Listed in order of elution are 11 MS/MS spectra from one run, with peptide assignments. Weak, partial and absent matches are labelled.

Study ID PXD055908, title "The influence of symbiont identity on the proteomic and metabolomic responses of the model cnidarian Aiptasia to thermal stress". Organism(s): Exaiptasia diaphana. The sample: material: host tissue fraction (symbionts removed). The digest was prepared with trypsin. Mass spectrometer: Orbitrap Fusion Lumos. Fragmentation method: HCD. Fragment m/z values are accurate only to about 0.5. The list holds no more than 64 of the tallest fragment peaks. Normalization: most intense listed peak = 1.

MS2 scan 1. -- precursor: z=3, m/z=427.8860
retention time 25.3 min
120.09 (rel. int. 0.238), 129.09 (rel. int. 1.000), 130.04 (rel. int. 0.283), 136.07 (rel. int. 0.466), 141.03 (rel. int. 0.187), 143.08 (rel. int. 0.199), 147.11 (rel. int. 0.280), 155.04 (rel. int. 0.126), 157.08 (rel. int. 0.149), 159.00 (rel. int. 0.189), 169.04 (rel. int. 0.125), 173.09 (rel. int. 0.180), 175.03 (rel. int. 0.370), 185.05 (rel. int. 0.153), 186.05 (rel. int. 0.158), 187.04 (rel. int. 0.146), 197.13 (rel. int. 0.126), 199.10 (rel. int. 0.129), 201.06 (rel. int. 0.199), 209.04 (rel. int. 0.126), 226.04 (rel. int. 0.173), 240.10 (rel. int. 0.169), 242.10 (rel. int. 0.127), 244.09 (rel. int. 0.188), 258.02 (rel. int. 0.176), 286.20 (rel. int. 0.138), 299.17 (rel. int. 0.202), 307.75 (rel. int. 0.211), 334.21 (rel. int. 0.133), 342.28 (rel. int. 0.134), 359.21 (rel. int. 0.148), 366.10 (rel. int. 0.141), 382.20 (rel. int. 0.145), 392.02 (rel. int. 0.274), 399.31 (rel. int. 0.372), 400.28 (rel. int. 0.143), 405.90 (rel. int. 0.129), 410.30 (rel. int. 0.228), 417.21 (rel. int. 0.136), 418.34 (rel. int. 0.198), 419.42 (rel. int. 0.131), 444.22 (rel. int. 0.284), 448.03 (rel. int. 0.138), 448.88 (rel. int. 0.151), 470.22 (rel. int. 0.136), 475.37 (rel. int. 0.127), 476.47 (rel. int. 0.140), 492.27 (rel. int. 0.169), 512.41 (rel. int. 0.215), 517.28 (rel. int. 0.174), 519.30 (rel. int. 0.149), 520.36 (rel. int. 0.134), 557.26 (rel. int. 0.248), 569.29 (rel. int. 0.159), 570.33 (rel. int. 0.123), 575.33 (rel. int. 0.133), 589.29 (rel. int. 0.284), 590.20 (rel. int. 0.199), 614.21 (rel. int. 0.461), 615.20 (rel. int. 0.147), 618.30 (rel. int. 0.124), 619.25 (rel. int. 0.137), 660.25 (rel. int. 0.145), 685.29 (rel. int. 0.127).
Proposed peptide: GTVPEHAPPGYR via the M+1 peak
Match confidence: firm
Interpreted peaks: 136.07 is imm. Y, 399.31 is y7++, 175.03 is y1+, 589.29 is y5+, 512.41 is y9++, 159.00 is b2+, 141.03 is b2-H2O+, 258.02 is b3+, 240.10 is b3-H2O+, 492.27 is y4+, 660.25 is y6+

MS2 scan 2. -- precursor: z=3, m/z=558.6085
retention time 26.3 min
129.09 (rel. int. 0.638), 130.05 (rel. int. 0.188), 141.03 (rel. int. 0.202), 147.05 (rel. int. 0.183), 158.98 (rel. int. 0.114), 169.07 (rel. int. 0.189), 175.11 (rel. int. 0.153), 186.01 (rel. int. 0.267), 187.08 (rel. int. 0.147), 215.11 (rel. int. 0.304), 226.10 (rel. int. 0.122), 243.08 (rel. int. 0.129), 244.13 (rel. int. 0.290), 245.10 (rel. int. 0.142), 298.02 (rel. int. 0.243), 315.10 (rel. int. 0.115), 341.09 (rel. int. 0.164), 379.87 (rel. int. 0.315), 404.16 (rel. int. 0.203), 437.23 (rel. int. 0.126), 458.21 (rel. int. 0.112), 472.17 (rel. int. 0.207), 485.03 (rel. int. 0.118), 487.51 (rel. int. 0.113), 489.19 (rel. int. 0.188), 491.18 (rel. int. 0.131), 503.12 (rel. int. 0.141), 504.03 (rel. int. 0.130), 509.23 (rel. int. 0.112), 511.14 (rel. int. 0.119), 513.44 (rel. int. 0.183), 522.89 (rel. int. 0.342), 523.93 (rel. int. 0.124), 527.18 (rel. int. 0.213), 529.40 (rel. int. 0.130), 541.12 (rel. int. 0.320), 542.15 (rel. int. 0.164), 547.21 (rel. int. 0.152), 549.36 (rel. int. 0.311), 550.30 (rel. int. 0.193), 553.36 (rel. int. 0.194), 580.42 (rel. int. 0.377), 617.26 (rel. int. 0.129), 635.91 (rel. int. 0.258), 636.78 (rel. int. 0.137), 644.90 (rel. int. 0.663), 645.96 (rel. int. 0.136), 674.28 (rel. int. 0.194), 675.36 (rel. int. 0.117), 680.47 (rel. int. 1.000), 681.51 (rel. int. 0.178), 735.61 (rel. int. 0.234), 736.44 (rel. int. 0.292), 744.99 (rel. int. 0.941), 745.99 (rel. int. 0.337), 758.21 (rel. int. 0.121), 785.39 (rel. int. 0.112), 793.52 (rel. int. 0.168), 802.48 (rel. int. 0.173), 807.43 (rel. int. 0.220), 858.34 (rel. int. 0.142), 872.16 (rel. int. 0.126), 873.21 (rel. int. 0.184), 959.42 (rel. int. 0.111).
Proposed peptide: ANEAEDELK[+57.0215]KANER
Match confidence: speculative
Close rivals: ANEAEDELKK[+57.0215]ANER [speculative]; ANEAEDELKKANE[+57.0215]R [speculative]
Interpreted peaks (best match): 680.47 is y11++, 744.99 is y12++, 644.90 is y10++, 580.42 is y9++, 522.89 is y8++, 379.87 is b7++, 186.01 is b2+, 472.17 is y4-NH3+, 169.07 is b2-NH3+, 489.19 is y4+, 802.48 is y6+, 175.11 is y1+, 529.40 is b9++, 617.26 is y5+, 315.10 is b3+, 458.21 is y7++, 785.39 is y6-NH3+

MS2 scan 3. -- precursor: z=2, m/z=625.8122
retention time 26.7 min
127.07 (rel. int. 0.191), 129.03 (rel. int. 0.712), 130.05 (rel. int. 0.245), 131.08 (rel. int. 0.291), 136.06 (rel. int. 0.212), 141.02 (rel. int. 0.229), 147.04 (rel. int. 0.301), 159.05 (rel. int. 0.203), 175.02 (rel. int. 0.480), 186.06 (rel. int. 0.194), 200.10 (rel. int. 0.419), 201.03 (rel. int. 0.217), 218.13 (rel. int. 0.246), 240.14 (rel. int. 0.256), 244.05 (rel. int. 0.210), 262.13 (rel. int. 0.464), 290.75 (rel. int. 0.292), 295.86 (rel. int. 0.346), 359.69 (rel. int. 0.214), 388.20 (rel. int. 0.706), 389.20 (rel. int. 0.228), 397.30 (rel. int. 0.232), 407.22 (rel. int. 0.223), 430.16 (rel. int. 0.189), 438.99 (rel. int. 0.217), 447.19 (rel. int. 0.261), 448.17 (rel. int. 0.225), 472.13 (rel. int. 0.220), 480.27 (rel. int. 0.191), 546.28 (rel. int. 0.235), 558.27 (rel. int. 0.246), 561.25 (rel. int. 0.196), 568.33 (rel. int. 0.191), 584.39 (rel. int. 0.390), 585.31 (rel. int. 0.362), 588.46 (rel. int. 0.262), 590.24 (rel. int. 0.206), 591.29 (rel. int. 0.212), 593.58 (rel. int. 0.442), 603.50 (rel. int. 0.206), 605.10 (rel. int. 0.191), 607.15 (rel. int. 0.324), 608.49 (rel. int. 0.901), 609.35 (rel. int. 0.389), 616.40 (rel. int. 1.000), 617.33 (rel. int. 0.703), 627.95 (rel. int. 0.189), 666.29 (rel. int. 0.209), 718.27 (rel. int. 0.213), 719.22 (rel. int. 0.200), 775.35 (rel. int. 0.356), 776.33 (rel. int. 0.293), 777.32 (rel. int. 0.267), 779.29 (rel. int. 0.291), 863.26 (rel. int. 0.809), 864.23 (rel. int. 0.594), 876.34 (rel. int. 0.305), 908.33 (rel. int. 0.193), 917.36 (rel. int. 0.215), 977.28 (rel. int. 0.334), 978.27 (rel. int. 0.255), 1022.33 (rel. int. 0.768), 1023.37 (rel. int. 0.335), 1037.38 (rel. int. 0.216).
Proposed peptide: RE[+57.0215]EIYDNVR
Match confidence: speculative
Close rivals: [+57.0215]-REEIYDNVR [speculative]; REE[+57.0215]IYDNVR [speculative]
Interpreted peaks (best match): 616.40 is parent-H2O++, 863.26 is b6+, 129.03 is a1+, 388.20 is y3+, 175.02 is y1+, 977.28 is b7+, 779.29 is y6+, 978.27 is b7+ isotope, 389.20 is y3+ isotope, 472.13 is b3+, 136.06 is imm. Y, 666.29 is y5+, 908.33 is y7+

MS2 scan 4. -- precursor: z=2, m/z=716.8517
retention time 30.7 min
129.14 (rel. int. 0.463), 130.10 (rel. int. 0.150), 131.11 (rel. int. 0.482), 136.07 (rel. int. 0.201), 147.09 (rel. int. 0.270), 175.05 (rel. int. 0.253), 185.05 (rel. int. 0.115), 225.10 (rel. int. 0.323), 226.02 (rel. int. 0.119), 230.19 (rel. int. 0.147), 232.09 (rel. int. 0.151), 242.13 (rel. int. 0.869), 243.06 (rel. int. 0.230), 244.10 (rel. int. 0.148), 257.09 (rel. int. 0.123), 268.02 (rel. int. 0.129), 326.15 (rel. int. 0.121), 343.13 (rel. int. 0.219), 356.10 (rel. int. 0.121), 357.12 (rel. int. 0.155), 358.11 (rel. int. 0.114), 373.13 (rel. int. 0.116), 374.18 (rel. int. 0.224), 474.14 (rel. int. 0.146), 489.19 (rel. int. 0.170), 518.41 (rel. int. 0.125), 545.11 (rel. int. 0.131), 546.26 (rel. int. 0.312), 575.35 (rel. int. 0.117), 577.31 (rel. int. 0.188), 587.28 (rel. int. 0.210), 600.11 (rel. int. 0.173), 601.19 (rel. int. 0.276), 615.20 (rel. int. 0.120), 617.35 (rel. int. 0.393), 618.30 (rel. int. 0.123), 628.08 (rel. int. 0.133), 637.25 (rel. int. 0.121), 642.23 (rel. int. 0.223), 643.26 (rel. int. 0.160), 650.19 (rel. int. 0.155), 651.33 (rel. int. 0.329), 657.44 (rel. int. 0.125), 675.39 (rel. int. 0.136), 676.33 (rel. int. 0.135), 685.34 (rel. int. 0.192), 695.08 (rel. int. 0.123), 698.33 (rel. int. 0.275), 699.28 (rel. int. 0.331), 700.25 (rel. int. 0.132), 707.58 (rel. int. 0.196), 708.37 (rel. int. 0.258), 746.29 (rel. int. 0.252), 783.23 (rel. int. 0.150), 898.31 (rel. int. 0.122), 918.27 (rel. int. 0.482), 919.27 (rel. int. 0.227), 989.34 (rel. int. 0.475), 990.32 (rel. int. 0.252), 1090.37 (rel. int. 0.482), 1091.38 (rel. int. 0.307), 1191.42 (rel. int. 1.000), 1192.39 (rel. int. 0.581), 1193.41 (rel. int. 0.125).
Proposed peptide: LQTTAD[+57.0215]EAGDNLK
Match confidence: fair
Close rivals: LQTTADE[+57.0215]AGDNLK [speculative]
Interpreted peaks (best match): 1191.42 is y11+, 242.13 is b2+, 1192.39 is y11+ isotope, 918.27 is y8+, 1090.37 is y10+, 989.34 is y9+, 617.35 is y6+, 225.10 is b2-NH3+, 546.26 is y5+, 1091.38 is y10+ isotope, 147.09 is y1+, 746.29 is y7+, 990.32 is y9+ isotope, 919.27 is y8+ isotope, 374.18 is y3+, 343.13 is b3+, 489.19 is y4+, 357.12 is y3-NH3+, 618.30 is y6+ isotope, 326.15 is b3-NH3+, 356.10 is y3-H2O+

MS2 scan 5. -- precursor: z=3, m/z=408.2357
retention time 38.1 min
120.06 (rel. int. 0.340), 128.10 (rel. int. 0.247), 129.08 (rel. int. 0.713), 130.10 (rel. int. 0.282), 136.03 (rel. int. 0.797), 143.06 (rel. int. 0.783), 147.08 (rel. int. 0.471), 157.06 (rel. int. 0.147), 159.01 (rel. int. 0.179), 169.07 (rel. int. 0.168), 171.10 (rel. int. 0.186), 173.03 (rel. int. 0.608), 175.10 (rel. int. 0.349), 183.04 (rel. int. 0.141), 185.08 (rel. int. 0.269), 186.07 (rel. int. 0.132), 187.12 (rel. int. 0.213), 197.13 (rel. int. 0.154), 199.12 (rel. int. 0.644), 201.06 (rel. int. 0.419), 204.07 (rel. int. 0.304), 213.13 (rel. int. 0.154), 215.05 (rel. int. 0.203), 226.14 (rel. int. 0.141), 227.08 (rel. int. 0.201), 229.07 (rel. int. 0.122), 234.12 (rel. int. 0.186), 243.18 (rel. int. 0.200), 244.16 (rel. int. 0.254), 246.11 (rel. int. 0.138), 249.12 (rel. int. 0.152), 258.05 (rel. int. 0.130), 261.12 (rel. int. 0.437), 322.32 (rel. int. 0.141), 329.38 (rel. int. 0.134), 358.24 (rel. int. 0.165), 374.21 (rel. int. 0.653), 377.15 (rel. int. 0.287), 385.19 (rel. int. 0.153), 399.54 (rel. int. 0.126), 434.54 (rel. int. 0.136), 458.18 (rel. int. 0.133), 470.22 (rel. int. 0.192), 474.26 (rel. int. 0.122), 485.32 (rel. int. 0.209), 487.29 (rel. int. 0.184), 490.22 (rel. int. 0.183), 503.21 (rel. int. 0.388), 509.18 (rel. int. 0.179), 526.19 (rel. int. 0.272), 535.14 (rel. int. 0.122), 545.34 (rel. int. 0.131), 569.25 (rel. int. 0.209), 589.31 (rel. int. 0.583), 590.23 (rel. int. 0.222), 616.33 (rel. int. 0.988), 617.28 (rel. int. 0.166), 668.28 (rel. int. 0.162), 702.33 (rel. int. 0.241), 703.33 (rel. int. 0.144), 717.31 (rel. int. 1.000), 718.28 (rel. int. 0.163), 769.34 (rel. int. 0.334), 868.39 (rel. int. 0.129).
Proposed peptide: GISPVTVVTH[+57.0215]R
Match confidence: speculative
Close rivals: GLSPVTVVTH[+57.0215]R [speculative]
Interpreted peaks (best match): 143.06 is a2+, 175.10 is y1+, 769.34 is y6+, 569.25 is y4+, 470.22 is y3+, 171.10 is b2+, 668.28 is y5+, 385.19 is y6++, 157.06 is y1-H2O+, 258.05 is b3+, 868.39 is y7+

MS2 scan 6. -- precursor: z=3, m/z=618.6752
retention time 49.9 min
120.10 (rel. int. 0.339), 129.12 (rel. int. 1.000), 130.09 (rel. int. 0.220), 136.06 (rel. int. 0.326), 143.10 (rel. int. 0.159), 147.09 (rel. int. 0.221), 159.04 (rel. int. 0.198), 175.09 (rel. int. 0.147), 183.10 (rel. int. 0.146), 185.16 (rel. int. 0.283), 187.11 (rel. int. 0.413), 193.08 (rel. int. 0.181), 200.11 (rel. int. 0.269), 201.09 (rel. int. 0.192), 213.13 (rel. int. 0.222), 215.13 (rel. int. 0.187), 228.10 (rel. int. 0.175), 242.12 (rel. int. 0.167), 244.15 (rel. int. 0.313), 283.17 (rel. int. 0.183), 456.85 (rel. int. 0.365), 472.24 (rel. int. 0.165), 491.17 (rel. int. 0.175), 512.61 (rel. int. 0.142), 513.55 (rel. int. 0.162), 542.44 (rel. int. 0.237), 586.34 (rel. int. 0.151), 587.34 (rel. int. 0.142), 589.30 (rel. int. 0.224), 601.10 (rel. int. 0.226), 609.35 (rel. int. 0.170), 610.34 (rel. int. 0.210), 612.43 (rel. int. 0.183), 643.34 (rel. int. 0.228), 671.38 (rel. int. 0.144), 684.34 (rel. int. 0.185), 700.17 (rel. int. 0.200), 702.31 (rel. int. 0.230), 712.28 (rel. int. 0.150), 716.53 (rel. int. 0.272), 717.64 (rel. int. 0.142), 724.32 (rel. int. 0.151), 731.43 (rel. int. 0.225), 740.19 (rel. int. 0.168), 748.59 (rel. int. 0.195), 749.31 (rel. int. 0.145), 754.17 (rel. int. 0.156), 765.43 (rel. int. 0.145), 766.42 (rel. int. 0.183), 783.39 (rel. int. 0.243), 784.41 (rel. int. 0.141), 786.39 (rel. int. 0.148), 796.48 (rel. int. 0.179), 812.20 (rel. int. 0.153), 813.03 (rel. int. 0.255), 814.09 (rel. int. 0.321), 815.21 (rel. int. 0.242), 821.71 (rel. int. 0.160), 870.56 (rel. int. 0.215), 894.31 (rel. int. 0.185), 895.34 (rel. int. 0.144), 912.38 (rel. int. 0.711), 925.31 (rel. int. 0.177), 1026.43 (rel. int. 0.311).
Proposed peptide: LDKEVDELKADLVHTK via the M+1 peak
Match confidence: firm
Interpreted peaks: 129.12 is y1-H2O+, 813.03 is y14++, 783.39 is y7+, 147.09 is y1+, 870.56 is y15++, 700.17 is b6+, 684.34 is y12++, 766.42 is y7-NH3+, 612.43 is parent-H2O+++, 712.28 is y6+, 765.43 is y7-H2O+, 784.41 is y7+ isotope

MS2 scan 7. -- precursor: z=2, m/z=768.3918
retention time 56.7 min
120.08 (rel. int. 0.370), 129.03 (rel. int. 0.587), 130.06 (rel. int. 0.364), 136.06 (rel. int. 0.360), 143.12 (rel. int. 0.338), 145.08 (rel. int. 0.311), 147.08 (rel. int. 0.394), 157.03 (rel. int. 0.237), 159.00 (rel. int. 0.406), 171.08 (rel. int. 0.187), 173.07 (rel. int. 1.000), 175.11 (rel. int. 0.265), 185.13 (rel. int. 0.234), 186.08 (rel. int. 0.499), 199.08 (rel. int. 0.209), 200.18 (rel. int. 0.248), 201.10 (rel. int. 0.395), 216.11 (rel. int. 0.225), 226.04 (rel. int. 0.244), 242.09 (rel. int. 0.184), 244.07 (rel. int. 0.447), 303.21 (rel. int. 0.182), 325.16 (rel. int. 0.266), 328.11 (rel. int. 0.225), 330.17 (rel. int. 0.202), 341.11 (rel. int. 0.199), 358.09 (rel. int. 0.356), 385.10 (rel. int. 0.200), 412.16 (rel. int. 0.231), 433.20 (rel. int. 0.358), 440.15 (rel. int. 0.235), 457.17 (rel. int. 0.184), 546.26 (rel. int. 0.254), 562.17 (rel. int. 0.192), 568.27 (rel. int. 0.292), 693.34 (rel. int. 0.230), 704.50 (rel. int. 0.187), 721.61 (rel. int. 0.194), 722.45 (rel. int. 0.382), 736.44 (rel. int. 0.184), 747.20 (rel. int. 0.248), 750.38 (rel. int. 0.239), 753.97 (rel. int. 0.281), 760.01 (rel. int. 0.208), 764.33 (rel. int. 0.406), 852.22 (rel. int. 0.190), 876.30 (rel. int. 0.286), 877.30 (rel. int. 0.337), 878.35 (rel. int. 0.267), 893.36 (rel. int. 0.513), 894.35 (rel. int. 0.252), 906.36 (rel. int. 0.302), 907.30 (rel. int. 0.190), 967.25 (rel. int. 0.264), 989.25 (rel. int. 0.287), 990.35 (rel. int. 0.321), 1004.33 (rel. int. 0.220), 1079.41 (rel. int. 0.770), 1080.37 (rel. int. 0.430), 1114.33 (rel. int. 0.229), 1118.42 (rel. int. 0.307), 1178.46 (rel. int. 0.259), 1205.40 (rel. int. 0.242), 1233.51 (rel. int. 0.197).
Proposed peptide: TAANVE[+57.0215]EAFINTAK
Match confidence: tentative
Close rivals: TAANVEE[+57.0215]AFINTAK [speculative]
Interpreted peaks (best match): 173.07 is b2+, 1079.41 is y9+, 129.03 is y1-H2O+, 893.36 is y8+, 244.07 is b3+, 1080.37 is y9+ isotope, 764.33 is y7+, 147.08 is y1+, 120.08 is imm. F, 433.20 is y4+, 358.09 is b4+, 990.35 is b9+, 145.08 is a2+, 1178.46 is y10+, 546.26 is y5+, 894.35 is y8+ isotope, 226.04 is b3-H2O+, 440.15 is b5-NH3+, 693.34 is y6+, 216.11 is a3+, 330.17 is a4+, 341.11 is b4-NH3+, 457.17 is b5+

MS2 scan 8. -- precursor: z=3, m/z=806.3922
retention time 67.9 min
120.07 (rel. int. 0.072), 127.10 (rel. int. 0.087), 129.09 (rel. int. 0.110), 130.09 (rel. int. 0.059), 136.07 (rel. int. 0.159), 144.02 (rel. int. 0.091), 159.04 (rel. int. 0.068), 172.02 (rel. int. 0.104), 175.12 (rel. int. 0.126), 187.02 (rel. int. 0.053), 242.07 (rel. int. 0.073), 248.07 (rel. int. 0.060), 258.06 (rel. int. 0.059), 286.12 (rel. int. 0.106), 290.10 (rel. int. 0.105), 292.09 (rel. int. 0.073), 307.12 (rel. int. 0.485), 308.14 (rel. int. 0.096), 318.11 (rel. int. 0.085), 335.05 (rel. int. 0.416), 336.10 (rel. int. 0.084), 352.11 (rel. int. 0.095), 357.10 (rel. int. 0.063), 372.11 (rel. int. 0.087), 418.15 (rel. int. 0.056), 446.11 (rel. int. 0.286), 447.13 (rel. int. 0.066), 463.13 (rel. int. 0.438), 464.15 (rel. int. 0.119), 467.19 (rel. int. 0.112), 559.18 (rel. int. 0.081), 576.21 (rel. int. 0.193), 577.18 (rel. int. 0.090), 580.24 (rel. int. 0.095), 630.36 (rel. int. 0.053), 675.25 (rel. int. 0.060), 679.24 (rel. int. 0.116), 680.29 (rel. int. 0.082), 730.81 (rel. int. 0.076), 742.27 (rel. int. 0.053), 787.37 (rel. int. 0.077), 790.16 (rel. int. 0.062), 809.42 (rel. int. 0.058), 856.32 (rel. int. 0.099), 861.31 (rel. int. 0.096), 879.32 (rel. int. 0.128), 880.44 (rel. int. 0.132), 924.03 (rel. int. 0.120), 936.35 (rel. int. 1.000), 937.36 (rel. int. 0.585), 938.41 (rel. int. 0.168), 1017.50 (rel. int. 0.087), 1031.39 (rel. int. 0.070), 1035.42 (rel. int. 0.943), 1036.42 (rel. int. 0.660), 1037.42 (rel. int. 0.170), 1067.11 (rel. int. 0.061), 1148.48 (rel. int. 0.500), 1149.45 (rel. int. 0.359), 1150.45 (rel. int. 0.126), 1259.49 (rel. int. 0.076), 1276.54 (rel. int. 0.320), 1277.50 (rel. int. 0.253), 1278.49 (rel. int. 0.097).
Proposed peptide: ADVVE[+57.0215]SWIGDKEGIANSEDIGR
Match confidence: speculative
Close rivals: [+57.0215]-ADVVESWIGDKEGIANSEDIGR [speculative]
Interpreted peaks (best match): 880.44 is y16++, 175.12 is y1+, 924.03 is y17++, 286.12 is b3+, 861.31 is y8+, 787.37 is y15++, 730.81 is y14++, 1031.39 is y10+, 258.06 is a3+, 187.02 is b2+, 630.36 is a6+

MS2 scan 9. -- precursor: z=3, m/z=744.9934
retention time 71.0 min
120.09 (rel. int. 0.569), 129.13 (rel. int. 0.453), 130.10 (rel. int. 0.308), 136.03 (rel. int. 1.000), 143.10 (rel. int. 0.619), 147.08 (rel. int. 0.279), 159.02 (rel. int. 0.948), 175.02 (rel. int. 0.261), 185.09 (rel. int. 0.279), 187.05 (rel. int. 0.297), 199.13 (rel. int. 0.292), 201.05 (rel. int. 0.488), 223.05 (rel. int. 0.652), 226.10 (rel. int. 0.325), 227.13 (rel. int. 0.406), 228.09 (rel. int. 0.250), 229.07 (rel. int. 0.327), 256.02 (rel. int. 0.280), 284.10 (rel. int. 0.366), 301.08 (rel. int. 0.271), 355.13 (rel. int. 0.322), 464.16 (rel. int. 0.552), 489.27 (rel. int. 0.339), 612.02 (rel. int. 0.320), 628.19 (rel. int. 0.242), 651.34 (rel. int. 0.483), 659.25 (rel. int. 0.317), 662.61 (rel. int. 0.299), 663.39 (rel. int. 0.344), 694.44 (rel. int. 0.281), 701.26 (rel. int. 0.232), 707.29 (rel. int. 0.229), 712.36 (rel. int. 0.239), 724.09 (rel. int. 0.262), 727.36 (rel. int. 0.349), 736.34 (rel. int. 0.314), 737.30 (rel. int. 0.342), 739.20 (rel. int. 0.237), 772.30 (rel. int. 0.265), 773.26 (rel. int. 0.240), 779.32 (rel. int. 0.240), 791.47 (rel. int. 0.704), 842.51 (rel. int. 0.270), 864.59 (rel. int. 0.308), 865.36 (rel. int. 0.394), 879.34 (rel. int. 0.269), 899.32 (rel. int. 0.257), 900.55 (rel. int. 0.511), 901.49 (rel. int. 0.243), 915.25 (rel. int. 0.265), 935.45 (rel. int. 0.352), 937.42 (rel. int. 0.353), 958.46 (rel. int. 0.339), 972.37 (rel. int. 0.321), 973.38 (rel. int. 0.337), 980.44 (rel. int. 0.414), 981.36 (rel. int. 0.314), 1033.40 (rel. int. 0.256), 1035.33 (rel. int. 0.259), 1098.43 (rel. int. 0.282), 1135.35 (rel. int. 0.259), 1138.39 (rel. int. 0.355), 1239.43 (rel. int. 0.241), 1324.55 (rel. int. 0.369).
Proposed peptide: D[+57.0215]TC[+57.0215]AFTNDLSGDKFDWQR
Match confidence: tentative
Close rivals: [+57.0215]-DTC[+57.0215]AFTNDLSGDKFDWQR [speculative]
Interpreted peaks (best match): 159.02 is imm. W, 791.47 is y13++, 120.09 is imm. F, 900.55 is y15++, 980.44 is y16++, 865.36 is y14++, 1138.39 is y9+, 489.27 is y3+, 256.02 is b2-H2O+, 879.34 is y6+, 175.02 is y1+, 1033.40 is y8-H2O+, 1239.43 is b11+, 739.20 is parent-H2O+++

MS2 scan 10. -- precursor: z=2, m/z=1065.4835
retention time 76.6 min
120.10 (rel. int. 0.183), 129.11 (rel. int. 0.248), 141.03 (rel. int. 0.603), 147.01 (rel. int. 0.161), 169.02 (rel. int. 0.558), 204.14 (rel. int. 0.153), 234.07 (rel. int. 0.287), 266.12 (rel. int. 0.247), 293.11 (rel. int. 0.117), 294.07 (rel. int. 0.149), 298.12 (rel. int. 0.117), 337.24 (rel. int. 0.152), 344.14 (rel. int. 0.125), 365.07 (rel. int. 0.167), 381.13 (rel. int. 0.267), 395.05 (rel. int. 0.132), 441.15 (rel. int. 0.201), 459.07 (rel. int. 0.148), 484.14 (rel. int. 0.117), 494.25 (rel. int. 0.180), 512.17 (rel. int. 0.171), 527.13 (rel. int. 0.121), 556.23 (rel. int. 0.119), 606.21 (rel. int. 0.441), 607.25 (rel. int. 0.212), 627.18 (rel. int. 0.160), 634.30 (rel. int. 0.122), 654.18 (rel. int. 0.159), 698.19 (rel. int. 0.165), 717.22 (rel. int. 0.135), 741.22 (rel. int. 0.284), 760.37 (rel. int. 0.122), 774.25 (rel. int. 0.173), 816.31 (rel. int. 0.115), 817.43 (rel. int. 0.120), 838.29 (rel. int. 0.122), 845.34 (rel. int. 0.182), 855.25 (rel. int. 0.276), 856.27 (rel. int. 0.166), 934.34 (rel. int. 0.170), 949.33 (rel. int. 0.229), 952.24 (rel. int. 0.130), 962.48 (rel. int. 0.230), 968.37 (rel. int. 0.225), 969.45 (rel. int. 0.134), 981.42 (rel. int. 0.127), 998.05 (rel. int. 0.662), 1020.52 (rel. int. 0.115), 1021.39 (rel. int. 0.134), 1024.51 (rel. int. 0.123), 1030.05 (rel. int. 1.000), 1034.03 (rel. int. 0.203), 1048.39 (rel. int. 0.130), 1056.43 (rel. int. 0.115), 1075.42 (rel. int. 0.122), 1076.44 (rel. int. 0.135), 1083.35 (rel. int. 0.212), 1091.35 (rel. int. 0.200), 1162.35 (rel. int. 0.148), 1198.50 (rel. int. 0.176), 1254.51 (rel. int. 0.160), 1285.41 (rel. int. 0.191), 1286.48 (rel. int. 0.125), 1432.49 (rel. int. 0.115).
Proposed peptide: APPVM[+15.9949]DAFSDDINSC[+57.0215]LFSK
Match confidence: firm
Interpreted peaks: 1030.05 is y18++, 141.03 is a2+, 169.02 is b2+, 234.07 is y2+, 741.22 is y6+, 855.25 is y7+, 381.13 is y3+, 129.11 is y1-H2O+, 266.12 is b3+, 968.37 is y8+, 1083.35 is y9+, 1285.41 is y11+, 120.10 is imm. F, 845.34 is b8+, 494.25 is y4+, 1198.50 is y10+, 512.17 is b5+, 365.07 is b4+, 856.27 is y7+ isotope, 698.19 is b7+, 147.01 is y1+, 627.18 is b6+, 654.18 is y5+, 337.24 is a4+, 1162.35 is b11+, 969.45 is y8+ isotope, 981.42 is y17++, 1286.48 is y11+ isotope, 838.29 is y7-NH3+, 484.14 is a5+, 1056.43 is parent-H2O++, 1432.49 is y12+

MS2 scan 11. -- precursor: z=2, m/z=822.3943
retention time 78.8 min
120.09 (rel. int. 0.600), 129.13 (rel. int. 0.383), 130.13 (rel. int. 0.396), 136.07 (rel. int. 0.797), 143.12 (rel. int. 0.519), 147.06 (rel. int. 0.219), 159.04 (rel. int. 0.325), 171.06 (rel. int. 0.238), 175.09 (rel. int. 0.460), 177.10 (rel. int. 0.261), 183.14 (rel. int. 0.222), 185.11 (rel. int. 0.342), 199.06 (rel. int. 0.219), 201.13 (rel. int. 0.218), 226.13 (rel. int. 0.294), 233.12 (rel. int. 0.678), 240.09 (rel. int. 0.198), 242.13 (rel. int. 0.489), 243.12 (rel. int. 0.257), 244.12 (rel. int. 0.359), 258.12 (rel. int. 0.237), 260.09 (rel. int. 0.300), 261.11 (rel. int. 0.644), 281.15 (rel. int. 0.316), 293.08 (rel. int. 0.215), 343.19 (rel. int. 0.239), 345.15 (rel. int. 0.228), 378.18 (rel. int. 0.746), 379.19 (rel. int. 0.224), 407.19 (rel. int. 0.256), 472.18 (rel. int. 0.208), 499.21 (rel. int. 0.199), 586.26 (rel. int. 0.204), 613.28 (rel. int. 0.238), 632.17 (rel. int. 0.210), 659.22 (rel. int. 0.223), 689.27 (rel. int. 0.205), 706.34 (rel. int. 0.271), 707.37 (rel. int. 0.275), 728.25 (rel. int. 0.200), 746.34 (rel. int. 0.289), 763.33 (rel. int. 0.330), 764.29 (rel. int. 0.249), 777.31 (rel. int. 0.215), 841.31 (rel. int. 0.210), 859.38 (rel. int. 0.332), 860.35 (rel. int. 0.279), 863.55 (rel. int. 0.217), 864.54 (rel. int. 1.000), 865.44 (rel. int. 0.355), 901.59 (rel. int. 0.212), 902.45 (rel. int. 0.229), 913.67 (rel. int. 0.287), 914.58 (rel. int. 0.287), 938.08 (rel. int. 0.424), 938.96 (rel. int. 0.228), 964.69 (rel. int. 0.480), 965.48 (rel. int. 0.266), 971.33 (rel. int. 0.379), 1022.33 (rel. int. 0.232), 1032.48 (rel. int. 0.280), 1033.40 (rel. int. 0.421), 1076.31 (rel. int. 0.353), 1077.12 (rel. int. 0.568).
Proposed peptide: LSGLQC[+57.0215]SIYENPYV via the M+1 peak
Match confidence: firm
Interpreted peaks: 136.07 is imm. Y, 378.18 is y3+, 859.38 is b8+, 281.15 is y2+, 746.34 is b7+, 343.19 is a4+, 258.12 is b3+, 1022.33 is b9+, 379.19 is y3+ isotope, 659.22 is b6+, 183.14 is b2-H2O+, 201.13 is b2+, 841.31 is b8-H2O+, 728.25 is b7-H2O+, 499.21 is b5+, 240.09 is b3-H2O+